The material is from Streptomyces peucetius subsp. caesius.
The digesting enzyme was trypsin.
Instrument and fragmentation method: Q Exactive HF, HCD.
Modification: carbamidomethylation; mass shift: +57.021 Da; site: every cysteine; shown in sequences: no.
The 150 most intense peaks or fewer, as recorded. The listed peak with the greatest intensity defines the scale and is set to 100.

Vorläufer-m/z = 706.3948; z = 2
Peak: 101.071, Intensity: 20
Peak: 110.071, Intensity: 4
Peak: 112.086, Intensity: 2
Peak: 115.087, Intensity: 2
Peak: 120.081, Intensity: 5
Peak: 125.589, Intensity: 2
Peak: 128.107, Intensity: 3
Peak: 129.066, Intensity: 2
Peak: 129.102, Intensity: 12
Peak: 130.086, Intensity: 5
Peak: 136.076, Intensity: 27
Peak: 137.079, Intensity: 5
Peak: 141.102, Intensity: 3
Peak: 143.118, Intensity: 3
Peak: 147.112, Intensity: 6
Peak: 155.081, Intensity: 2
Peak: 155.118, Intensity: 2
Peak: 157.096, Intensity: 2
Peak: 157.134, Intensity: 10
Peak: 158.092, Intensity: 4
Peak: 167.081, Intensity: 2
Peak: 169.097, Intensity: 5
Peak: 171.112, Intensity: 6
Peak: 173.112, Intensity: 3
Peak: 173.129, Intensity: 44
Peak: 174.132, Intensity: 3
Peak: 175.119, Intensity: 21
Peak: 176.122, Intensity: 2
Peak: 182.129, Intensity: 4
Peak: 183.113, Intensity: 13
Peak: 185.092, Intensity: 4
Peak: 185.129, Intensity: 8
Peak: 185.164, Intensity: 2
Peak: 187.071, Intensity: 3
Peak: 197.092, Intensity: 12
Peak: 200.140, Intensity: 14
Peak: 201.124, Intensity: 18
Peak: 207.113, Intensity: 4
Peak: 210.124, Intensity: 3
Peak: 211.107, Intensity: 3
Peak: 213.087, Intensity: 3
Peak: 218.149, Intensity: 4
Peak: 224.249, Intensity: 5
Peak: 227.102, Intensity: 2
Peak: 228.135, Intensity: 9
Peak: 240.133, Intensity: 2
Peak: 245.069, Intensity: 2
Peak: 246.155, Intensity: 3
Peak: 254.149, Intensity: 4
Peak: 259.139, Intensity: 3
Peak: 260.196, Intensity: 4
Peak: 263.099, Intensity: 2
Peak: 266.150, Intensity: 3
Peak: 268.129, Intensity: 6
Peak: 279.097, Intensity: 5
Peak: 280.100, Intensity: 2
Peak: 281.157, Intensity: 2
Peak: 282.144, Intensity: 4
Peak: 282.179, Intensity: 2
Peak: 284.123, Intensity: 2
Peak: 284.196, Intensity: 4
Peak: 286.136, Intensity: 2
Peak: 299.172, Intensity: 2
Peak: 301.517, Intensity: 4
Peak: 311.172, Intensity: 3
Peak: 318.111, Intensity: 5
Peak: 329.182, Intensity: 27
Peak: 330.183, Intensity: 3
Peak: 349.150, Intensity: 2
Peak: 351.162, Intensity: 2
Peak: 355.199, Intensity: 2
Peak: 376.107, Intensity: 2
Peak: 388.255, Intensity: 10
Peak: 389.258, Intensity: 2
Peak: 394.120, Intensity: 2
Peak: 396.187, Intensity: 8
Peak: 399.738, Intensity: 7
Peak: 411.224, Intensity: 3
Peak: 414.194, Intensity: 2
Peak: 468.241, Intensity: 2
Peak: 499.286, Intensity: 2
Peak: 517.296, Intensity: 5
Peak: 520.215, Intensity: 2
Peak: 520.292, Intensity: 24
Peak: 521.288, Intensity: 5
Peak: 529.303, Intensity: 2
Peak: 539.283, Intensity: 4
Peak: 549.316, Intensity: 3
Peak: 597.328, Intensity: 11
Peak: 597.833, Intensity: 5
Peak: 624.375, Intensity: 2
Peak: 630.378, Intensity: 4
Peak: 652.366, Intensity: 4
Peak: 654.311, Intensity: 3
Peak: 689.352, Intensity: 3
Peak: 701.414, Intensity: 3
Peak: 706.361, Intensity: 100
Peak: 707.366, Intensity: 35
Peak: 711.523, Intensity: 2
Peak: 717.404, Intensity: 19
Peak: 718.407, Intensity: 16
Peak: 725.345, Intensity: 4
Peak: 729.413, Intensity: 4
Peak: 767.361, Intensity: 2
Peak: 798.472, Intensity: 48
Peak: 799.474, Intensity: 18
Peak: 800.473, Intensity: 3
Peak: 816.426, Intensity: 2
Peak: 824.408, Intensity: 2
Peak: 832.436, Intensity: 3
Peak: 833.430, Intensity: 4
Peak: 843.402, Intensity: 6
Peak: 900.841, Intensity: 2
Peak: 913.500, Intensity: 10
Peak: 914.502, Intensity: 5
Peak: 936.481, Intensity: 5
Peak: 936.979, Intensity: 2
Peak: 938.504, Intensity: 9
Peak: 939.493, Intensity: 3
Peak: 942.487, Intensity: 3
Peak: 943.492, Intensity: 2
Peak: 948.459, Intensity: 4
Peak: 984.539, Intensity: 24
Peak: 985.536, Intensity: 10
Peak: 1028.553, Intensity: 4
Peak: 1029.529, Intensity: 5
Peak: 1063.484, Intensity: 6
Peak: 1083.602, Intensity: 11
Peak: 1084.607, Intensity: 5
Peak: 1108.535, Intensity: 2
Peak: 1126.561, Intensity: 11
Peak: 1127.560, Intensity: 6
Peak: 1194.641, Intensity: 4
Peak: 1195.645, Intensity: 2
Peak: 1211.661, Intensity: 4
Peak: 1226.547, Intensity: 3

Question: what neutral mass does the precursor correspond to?
That works out to 1410.775 Da: (m/z − 1.00728) × 2.

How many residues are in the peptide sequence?
The peptide is 14 residues long.

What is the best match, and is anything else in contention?
TVQVADPALEGALK
Estimated confidence: confident, 99%
Close rivals: none close

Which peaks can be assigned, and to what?
Imm-Q = 101.071; y_1-H2O+ = 129.102; y_1-NH3+ = 130.086; y_1+ = 147.112; a_2+ = 173.129; a_2+ isotope = 174.132; b_2-H2O+ = 183.113; b_2+ = 201.124; y_2+ = 260.196; int PAL = 282.179; int ADP = 284.123; int QVA = 299.172; b_3-H2O+ = 311.172; b_3+ = 329.182; b_3+ isotope = 330.183; y_4+ = 388.255; y_4+ isotope = 389.258; y_8++ = 399.738; b_4-NH3+ = 411.224; int PALEG = 468.241; b_5+ = 499.286; y_5+ = 517.296; int PALEGA = 539.283; y_12-H2O++ = 597.328; y_12-H2O++ isotope = 597.833; y_6+ = 630.378; y_7+ = 701.414; y_8+ = 798.472; y_8+ isotope = 799.474; y_8+ 2nd isotope = 800.473; y_9+ = 913.500; y_9+ isotope = 914.502; y_10+ = 984.539; y_10+ isotope = 985.536; y_11+ = 1083.602; y_11+ isotope = 1084.607; y_12-NH3+ = 1194.641; y_12-NH3+ isotope = 1195.645; y_12+ = 1211.661

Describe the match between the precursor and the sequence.
Calculated m/z: 706.3932; error: +2.3 ppm.

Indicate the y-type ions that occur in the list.
y1, y2, y4, y5, y6, y7, y8, y9, y10, y11 and y12.

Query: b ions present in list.
b2, b3 and b5.